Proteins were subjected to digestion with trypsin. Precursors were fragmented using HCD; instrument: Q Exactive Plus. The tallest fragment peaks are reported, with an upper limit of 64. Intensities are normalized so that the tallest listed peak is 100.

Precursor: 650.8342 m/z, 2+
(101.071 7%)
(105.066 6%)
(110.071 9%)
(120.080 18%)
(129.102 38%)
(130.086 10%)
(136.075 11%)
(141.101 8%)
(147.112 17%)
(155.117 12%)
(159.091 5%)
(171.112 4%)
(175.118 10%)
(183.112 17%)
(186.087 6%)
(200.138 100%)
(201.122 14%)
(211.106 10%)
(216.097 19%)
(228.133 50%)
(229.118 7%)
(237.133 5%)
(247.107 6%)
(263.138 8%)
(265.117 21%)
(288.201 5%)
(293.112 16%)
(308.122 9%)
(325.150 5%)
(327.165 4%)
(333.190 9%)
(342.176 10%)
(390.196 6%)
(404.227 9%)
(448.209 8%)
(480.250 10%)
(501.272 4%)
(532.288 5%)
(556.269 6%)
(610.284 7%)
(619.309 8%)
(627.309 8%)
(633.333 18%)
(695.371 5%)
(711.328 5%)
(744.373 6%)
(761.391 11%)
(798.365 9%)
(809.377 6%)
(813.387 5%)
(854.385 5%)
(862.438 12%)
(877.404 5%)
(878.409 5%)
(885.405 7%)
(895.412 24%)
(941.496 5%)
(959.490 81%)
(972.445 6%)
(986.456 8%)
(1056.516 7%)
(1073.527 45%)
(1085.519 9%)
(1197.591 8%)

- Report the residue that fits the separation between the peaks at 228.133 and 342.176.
  It works out to 114.043, which fits asparagine (N) (residue mass 114.043).

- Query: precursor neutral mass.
  Evaluating 2 × (m/z − 1.00728) gives 1299.654 Da.

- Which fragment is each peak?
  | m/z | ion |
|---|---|
| 101.071 | immonium Q |
| 129.102 | y1-H2O |
| 130.086 | y1-NH3 |
| 147.112 | y1 |
| 159.091 | immonium W |
| 200.138 | a2 |
| 211.106 | b2-NH3 |
| 228.133 | b2 |
| 325.150 | b3-NH3 |
| 327.165 | internal PTQ |
| 333.190 | y2 |
| 342.176 | b3 |
| 404.227 | y3 |
| 480.250 | y8++ |
| 532.288 | y4 |
| 556.269 | internal PTQTQ |
| 627.309 | internal PTQTQA |
| 633.333 | y5 |
| 761.391 | y6 |
| 862.438 | y7 |
| 959.490 | y8 |
| 1056.516 | y9-NH3 |
| 1073.527 | y9 |

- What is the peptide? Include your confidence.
  1. NINPTQTQAWK 99%

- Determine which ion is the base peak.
  Ion a2 is the peak at m/z 200.138: the first 2 residues (NI), charge 1+, minus CO.

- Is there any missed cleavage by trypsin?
  None were missed.